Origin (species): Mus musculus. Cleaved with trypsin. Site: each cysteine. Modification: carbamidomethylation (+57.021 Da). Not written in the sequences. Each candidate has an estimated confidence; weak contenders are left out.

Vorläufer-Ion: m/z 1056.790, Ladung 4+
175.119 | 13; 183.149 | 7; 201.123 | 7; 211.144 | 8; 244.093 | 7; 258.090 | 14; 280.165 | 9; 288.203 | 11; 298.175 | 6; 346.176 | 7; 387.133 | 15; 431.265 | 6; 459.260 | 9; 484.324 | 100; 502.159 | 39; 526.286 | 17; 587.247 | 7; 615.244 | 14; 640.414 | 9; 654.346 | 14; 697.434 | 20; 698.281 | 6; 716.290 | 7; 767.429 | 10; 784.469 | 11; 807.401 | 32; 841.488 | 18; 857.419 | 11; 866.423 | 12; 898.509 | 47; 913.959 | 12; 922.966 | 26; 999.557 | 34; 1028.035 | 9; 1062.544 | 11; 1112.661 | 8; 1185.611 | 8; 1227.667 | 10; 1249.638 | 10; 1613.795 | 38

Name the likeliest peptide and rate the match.
IPTFPQLLTDGHYM(ox)TLPLSLDQLPCEDLTGGSGGVPVLR
Confidence in the match: almost certain

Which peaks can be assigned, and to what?
175.119: y1
183.149: a2
201.123: int(LS)
211.144: b2
244.093: int(DQ)
258.090: int(PC)
280.165: int(PLS-H2O)
288.203: y2
298.175: int(PLS)
346.176: int(PTF)
387.133: int(PCE)
431.265: a4
459.260: b4
484.324: y4
502.159: int(PCED)
526.286: int(PLSLD)
615.244: int(PCEDL)
640.414: y6
654.346: int(PLSLDQ)
697.434: y7
716.290: int(PCEDLT)
784.469: y8
807.401: y16++
841.488: y9
857.419: b15-H2O++
866.423: b15++
898.509: y10
913.959: b16-H2O++
922.966: b16++
999.557: y11
1028.035: b18++
1062.544: b19-H2O++
1185.611: b21++
1227.667: y13
1249.638: b22++
1613.795: y16

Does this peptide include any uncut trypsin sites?
No.

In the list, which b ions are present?
b2, b4, b15, b16, b18, b21 and b22.